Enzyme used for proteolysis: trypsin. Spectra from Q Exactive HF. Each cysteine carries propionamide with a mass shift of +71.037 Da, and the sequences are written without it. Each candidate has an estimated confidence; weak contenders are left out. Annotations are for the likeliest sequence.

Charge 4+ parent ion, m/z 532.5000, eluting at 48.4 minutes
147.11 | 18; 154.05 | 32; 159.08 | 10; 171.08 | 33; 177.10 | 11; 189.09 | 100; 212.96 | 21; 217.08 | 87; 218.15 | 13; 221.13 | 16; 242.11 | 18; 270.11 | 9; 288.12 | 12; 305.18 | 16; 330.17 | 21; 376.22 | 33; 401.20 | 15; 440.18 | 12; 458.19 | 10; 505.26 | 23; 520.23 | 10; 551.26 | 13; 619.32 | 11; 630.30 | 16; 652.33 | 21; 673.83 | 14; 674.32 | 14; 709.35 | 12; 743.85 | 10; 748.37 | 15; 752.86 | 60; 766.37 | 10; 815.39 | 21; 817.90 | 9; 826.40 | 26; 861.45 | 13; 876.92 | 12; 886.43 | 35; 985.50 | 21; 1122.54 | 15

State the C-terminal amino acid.
It is lysine (K).

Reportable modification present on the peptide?
No, there is none to report.

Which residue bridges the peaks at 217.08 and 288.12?
Subtraction gives 71.04, which matches the residue mass of alanine (A) (71.04).

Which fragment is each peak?
147.11 [y1 +K] | 218.15 [y2 +A] | 305.18 [y3 +S] | 376.22 [y4 +A] | 505.26 [y5 +E] | 652.33 [y6 +F] | 815.39 [y7 +Y] | 886.43 [y8 +A] | 985.50 [y9 +V] | 1122.54 [y10 +H] | 630.30 [y11^2 +H] | 673.83 [y12^2 +S] | 709.35 [y13^2 +A] | 752.86 [y14^2 +S] | 826.40 [y15^2 +F] | 551.26 [y15^3] | 876.92 [y16^2 +T] | 217.08 [b2 +SE] | 288.12 [b3 +A] | 743.85 [y14-H2O^2] | 270.11 [b3-H2O] | 458.19 [b5-H2O] | 189.09 [a2] | 159.08 [internal AS] | 440.18 [internal YFE]

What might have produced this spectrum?
SEASTFSASHHVAYFEASAK [0.99]

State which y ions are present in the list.
y1, y2, y3, y4, y5, y6, y7, y8, y9, y10, y11, y12, y13, y14, y15 and y16.

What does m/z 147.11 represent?
At m/z 147.11: y1, corresponding to the last residue (K), charge 1+.

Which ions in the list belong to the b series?
b2 and b3.